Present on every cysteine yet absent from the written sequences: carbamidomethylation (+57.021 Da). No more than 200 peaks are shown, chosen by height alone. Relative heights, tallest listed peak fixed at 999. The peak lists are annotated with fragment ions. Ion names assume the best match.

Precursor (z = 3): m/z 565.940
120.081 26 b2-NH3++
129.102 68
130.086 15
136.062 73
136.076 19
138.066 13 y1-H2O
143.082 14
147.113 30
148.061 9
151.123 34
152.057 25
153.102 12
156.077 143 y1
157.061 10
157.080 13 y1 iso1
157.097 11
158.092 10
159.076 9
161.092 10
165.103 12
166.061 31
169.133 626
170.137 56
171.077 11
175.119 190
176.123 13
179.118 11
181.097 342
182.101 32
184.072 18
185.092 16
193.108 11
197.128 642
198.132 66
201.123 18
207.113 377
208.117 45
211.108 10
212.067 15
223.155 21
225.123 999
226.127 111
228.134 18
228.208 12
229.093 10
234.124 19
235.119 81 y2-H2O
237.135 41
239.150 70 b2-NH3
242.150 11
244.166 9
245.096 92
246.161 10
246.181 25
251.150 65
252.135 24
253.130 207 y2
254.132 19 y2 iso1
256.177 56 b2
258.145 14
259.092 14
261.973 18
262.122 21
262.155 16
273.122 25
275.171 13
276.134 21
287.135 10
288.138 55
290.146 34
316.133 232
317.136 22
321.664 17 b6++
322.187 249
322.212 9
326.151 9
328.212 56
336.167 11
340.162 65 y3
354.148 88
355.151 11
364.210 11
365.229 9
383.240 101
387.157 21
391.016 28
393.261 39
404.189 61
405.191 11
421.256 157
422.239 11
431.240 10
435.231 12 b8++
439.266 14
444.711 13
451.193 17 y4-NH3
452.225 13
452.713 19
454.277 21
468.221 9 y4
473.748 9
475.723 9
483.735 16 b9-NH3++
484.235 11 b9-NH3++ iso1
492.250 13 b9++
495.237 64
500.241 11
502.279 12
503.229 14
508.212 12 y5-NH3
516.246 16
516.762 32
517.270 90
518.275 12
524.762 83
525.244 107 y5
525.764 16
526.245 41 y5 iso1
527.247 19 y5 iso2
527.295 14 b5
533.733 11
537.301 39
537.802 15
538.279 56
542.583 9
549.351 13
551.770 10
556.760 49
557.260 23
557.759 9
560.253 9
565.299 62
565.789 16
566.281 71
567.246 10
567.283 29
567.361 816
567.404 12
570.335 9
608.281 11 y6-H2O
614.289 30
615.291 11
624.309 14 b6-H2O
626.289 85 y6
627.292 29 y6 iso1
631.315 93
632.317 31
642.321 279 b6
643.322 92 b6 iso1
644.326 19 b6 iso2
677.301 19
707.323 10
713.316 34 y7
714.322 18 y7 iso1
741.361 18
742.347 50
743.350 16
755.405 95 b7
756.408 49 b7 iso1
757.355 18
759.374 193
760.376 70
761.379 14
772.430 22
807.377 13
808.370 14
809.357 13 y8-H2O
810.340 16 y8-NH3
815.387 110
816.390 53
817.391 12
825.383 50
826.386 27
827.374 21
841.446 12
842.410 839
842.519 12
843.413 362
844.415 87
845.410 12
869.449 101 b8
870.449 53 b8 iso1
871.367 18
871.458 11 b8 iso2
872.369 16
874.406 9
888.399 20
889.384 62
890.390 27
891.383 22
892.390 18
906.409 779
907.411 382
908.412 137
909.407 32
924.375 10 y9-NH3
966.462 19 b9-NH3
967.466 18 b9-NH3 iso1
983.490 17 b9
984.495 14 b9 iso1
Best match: VRPSSDLNNSTGQSPH
Match confidence: 99%
Also possible: nothing close
PTMs: none
Chemical formula: C68H110N24O27
Explained intensity: 15%
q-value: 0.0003
Protein's organism: Homo sapiens
Peptide ends: one end was not made by the enzyme

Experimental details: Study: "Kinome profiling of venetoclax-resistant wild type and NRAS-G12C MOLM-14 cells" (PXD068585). The sample comes from Homo sapiens. Sample conditions: strain: MOLM-14; material: cells; genotype: NRAS G12C; extract: multiplexed kinase inhibitor bead enrichment. Peptides were produced with trypsin as the protease. Fragmentation: HCD; instrument: Q Exactive HF.